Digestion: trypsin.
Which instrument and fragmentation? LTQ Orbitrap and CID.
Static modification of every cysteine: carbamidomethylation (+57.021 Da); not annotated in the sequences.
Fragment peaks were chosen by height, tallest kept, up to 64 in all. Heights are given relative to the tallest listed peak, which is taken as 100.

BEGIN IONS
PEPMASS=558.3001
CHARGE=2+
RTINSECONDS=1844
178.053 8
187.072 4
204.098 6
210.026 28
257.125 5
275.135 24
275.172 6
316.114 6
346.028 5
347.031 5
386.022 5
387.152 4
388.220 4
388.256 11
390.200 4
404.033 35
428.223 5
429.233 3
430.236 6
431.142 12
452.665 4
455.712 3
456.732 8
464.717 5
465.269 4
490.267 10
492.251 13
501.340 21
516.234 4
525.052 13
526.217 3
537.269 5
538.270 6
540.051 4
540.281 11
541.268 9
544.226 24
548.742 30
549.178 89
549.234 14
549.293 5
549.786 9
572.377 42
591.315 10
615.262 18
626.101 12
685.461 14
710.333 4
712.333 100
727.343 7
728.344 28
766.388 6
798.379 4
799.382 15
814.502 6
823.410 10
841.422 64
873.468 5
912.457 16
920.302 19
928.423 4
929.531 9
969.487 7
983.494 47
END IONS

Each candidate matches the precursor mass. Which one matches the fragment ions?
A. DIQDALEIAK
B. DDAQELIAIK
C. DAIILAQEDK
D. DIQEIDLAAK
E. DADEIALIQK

The peptide is DADEIALIQK (E). Tally of matched b and y ions: 1 for A, 2 for B, 4 for C, 1 for D and 14 for E.

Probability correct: 99%
Assignments:
| m/z | ion |
|---|---|
| 275.172 | y2 |
| 388.256 | y3 |
| 501.340 | y4 |
| 572.377 | y5 |
| 685.461 | y6 |
| 814.502 | y7 |
| 929.531 | y8 |
| 465.269 | y8^2 |
| 187.072 | b2 |
| 431.142 | b4 |
| 544.226 | b5 |
| 615.262 | b6 |
| 728.344 | b7 |
| 969.487 | b9 |
| 526.217 | b5-18 |
| 710.333 | b7-18 |
| 516.234 | a5 |
| 549.293 | parent-18^2 |
| 549.786 | parent-17^2 |
| 316.114 | ADE internal |